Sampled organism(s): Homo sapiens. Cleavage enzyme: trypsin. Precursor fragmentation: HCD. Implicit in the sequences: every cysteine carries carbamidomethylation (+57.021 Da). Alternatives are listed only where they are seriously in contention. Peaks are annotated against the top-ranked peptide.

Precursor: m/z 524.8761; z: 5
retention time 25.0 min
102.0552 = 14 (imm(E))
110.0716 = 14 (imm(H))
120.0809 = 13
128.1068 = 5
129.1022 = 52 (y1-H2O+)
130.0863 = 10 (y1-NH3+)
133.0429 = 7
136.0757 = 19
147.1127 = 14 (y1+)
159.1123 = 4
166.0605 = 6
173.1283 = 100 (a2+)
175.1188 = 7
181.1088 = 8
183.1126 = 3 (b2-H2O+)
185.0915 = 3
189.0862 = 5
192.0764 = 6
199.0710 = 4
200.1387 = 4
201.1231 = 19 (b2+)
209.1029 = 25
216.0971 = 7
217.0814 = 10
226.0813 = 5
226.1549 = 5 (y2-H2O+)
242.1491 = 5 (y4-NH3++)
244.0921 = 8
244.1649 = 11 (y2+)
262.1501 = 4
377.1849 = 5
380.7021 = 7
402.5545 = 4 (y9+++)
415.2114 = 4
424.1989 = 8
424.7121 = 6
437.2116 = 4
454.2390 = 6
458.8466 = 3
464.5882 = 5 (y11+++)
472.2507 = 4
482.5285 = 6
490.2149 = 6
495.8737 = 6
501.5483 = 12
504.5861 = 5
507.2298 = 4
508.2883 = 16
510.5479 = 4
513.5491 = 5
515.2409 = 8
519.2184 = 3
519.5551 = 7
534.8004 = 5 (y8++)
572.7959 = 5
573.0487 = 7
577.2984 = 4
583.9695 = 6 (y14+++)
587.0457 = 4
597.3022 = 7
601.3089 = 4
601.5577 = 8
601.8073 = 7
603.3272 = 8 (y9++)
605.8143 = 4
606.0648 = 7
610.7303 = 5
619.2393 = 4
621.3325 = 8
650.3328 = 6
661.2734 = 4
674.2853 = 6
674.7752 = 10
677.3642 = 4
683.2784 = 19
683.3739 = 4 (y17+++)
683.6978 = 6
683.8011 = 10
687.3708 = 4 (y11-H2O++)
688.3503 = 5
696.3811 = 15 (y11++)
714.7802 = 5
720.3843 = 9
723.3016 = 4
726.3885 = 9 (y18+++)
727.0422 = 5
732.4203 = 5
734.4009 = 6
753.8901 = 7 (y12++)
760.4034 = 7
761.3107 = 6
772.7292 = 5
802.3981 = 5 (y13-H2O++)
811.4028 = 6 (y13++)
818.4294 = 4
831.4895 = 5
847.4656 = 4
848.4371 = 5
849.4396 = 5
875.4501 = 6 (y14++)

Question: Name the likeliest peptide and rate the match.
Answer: SLNEEAVKKDN[Deamidated]SVHWERPQKPK
ID confidence: 99%
Other contenders: none close

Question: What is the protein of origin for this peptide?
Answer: Alpha-2-macroglobulin (A2M, P01023), residues 1169 to 1190.

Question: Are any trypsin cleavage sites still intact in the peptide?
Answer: The chain stayed uncut after K8 and K9, which makes 2.